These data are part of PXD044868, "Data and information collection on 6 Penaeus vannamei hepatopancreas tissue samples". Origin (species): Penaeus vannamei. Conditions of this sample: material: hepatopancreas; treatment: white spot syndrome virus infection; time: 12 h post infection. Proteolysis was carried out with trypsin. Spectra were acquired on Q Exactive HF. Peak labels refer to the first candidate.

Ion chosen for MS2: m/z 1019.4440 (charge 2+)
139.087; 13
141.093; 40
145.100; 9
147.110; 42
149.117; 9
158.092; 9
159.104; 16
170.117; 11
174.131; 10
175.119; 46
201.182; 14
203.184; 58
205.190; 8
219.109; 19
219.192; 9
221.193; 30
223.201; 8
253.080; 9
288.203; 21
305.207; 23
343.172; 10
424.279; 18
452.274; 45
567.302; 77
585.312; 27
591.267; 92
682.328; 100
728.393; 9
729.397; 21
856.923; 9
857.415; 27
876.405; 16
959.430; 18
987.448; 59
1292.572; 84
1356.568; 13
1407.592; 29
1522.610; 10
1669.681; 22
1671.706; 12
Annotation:
175.119,y1
591.267,y5
876.405,y8
1356.568,y12
452.274,b1
567.302,b2
682.328,b3
158.092,y1-NH3
343.172,y3-NH3
959.430,y9-CH4SO
1292.572,y12-CH4SO
1407.592,y13-CH4SO
424.279,a1
987.448,prec-CH4SO²⁺
Sequence: (+304.21)-FDN(+0.98)GFEM(+15.99)GLDC(+57.02)ANAR
Match confidence: tentative, 60%
Runners-up: something else (tentative, 40%)
Measured neutral mass: 2036.873 Da